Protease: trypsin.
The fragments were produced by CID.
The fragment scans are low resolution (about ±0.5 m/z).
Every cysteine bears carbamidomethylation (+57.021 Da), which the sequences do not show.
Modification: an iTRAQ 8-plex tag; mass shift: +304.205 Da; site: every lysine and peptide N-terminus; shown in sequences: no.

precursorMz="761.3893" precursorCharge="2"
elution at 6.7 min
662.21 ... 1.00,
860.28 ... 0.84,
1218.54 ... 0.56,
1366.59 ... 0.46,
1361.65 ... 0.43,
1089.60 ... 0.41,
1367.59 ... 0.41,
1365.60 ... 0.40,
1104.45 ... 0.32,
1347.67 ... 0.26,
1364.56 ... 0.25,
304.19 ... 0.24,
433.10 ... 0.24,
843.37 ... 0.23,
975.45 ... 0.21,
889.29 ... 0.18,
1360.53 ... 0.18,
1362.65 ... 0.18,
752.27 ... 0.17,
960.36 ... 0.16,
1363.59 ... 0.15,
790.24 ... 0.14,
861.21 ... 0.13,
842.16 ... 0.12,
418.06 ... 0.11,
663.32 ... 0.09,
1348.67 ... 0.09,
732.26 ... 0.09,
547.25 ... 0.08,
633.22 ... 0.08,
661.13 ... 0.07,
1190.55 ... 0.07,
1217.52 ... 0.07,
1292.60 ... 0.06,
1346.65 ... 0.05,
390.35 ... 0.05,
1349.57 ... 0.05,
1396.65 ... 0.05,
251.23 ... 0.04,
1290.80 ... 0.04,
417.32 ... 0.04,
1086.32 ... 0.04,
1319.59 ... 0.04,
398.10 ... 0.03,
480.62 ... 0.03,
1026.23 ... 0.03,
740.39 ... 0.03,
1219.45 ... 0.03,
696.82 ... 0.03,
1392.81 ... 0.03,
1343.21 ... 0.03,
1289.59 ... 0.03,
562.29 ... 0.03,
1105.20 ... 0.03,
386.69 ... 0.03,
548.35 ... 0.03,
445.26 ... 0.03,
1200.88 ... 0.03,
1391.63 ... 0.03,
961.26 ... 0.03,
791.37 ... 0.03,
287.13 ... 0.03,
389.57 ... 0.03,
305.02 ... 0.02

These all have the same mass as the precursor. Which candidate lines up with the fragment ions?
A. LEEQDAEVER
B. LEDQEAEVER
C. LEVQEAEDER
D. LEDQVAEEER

Select D (LEDQVAEEER). For the b and y ions, the match counts are 7 for A, 11 for B, 8 for C and 17 for D.

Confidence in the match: secure
What each peak is: y2-17 = 287.13, y2 = 304.19, a1 = 390.35, b1 = 418.06, y3 = 433.10, b2 = 547.25, b2 iso1 = 548.35, y4 = 562.29, y5 = 633.22, b3 = 662.21, b3 iso1 = 663.32, y6 = 732.26, precursor-18^2 = 752.27, b4 = 790.24, b4 iso1 = 791.37, y7-18 = 842.16, y7-17 = 843.37, y7 = 860.28, y7 iso1 = 861.21, b5 = 889.29, b6 = 960.36, b6 iso1 = 961.26, y8 = 975.45, y9-18 = 1086.32, b7 = 1089.60, y9 = 1104.45, a8 = 1190.55, b8 = 1218.54, b8 iso1 = 1219.45, a9 = 1319.59, b9 = 1347.67, b9 iso1 = 1348.67